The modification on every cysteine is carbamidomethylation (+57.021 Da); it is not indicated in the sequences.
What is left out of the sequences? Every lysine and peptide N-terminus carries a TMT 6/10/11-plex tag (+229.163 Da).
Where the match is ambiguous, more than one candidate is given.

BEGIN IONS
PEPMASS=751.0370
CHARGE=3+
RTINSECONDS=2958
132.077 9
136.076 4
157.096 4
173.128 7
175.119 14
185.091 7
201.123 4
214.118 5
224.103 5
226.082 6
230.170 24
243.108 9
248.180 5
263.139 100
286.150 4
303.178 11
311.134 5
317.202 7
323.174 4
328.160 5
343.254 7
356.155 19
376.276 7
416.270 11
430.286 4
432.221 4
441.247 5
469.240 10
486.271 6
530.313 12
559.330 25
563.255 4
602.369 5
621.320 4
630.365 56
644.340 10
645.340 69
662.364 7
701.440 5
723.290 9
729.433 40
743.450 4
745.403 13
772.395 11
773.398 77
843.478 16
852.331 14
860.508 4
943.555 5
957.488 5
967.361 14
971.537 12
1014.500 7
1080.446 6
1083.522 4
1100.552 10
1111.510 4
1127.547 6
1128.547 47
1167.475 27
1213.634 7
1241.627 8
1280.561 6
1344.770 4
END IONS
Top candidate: ISEAVNQISLDECMEQR - firm, 99%
Modified residues: only the fixed ones; Formula: C89[13C]4H156N25[15N]O34S2; Calculated mass: 2250.0823 Da; Mass error: +3.0 ppm; Matched intensity: 35%; Bonds covered: 16 of 16; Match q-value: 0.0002; Organism: Homo sapiens; Observed mass: 2250.089 Da
Peak assignments: 630.365: b4+, 729.433: b5+, 1167.475: y9+, 559.330: b3+, 230.170: whole tag, 843.478: b6+, 852.331: y6+, 967.361: y7+, 175.119: y1+, 971.537: b7+, 303.178: y2+, 723.290: y5+, 343.254: b1+, 1080.446: y8+, 1280.561: y10+, 701.440: a5+, 602.369: a4+, 563.255: y4+, 432.221: y3+, 430.286: b2+, 286.150: y2-NH3+

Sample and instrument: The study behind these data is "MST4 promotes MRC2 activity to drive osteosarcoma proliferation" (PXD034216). Species: Homo sapiens. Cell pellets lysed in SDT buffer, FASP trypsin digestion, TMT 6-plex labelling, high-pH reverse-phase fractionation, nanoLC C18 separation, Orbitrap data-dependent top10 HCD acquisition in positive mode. Conditions of this sample: strain: SaOS-2; material: osteosarcoma cells; tmt mix: MST4 overexpression and empty vector control, three replicates each. Enzyme used for proteolysis: trypsin. The instrument was Orbitrap Fusion, and the fragmentation method was HCD.